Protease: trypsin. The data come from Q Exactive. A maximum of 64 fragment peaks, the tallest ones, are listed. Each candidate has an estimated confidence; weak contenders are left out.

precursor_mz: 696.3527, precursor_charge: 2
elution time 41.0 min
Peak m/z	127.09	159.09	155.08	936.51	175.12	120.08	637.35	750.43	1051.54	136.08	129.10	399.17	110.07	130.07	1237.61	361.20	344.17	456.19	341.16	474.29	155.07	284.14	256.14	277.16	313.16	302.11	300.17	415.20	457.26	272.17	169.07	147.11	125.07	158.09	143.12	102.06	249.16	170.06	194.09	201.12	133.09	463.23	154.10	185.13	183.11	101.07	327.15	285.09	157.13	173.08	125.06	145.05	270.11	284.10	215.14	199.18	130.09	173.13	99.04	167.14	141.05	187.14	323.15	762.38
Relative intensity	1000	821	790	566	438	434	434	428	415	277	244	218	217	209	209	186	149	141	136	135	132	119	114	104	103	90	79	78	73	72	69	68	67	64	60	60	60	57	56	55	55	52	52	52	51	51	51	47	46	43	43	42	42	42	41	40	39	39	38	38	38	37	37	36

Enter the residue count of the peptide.
Length: 10 residues.

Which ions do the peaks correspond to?
127.09 [a2+] | 136.08 [immonium Y] | 155.08 [b2+] | 158.09 [y1-NH3+] | 159.09 [immonium W] | 175.12 [y1+] | 249.16 [int(LY-CO)] | 256.14 [int(PW-CO)] | 272.17 [int(WL-CO)] | 277.16 [int(LY)] | 284.14 [int(PW)] | 300.17 [int(WL)] | 302.11 [int(WD)] | 313.16 [a3+] | 323.15 [b3-H2O+] | 341.16 [b3+] | 344.17 [y2-NH3+] | 361.20 [y2+] | 399.17 [int(PWD)] | 415.20 [int(DWL)] | 456.19 [b4+] | 457.26 [y3-NH3+] | 463.23 [int(WLY)] | 474.29 [y3+] | 637.35 [y4+] | 750.43 [y5+] | 936.51 [y6+] | 1051.54 [y7+] | 1237.61 [y8+]

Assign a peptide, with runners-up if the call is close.
GPWDWLYLWR (prob. 99%)

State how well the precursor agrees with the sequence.
With a calculated m/z of 696.3484, the error comes to +6.2 ppm.

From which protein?
Lipoprotein (NITMOv2_1165, A0A0K2G9E7), residues 73 to 82.

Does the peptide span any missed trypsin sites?
It has none.

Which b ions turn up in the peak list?
b2, b3 and b4.